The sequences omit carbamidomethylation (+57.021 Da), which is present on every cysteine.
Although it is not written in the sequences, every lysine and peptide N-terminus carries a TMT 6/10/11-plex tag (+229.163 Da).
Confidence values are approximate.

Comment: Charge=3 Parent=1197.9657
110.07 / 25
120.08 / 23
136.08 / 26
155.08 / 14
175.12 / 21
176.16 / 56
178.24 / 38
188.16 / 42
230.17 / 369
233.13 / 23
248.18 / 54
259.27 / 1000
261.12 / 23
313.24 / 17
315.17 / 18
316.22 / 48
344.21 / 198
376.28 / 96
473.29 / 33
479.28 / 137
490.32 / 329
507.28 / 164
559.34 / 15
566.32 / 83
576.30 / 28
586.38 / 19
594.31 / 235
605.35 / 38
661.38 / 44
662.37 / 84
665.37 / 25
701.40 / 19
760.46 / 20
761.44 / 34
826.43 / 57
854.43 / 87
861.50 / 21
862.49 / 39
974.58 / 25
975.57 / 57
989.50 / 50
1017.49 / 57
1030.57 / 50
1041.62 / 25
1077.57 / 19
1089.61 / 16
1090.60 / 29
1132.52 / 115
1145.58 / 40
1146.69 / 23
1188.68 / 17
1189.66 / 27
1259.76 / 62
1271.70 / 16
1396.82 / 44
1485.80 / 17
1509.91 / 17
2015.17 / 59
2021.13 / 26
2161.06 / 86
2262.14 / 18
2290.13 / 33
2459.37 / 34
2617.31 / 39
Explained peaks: 230.17 whole tag; 490.32 y2; 594.31 b3; 344.21 b1; 507.28 b2; 479.28 a2; 1132.52 b7; 376.28 y1; 854.43 b5; 662.37 y4; 566.32 a3; 975.57 y7; 826.43 a5; 1017.49 b6; 989.50 a6; 316.22 a1; 1145.58 b15 2+; 862.49 y6; 2617.31 b18; 605.35 y3; 761.44 y5; 473.29 y2-NH3; 2290.13 b15; 1090.60 y8; 576.30 b3-H2O; 1189.66 y9; 136.08 Imm-Y; 261.12 internal-PY; 233.13 internal-PY-CO; 701.40 internal-DDLK; 586.38 internal-DLK; 2262.14 a15
Candidate: NYSPYYN(deam)TIDDLKDQIVDLTVGN(deam)NK - 0.80; else NYSPYYN(deam)TIDDLKDQIVDLTVGNNK with an M+1 precursor - 0.15
Organism: Homo sapiens

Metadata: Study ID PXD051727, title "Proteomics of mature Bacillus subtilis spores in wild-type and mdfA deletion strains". The sample analysed here came from Bacillus subtilis PY79. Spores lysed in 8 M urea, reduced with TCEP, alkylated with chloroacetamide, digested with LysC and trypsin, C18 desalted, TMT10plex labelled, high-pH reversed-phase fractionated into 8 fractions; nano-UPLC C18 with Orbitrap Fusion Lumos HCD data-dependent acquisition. Digested with trypsin.